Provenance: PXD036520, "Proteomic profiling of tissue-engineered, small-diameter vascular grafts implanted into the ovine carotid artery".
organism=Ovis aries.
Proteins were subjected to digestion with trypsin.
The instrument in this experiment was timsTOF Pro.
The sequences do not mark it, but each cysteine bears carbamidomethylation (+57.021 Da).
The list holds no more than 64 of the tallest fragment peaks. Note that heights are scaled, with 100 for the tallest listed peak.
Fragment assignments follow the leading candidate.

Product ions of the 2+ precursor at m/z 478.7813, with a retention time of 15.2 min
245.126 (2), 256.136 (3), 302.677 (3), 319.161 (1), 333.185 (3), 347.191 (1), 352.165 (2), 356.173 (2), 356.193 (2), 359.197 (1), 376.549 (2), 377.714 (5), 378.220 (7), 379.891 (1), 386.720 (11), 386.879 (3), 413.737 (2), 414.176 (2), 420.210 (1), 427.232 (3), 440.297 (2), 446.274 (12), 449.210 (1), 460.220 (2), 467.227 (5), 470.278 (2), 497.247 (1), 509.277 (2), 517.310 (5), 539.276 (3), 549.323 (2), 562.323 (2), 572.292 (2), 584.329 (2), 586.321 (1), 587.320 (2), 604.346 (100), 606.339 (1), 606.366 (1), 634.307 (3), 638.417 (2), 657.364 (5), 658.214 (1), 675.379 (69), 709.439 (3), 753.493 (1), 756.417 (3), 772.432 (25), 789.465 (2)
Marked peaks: 302.677: y6++, 333.185: y3, 377.714: y8-H2O++, 386.720: y8++, 446.274: y4, 517.310: y5, 587.320: y6-NH3, 604.346: y6, 606.366: b7-H2O, 657.364: y7-H2O, 675.379: y7, 772.432: y8
Potential peptides:
- LAPASALSAR (very high)
Modified residues: none
Error: +3.1 ppm
Matched intensity: 76%
Bond coverage: 6 of 9
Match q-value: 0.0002
Organism: Ovis aries
Order not fixed by the main ion series: L1-A2, S8-R10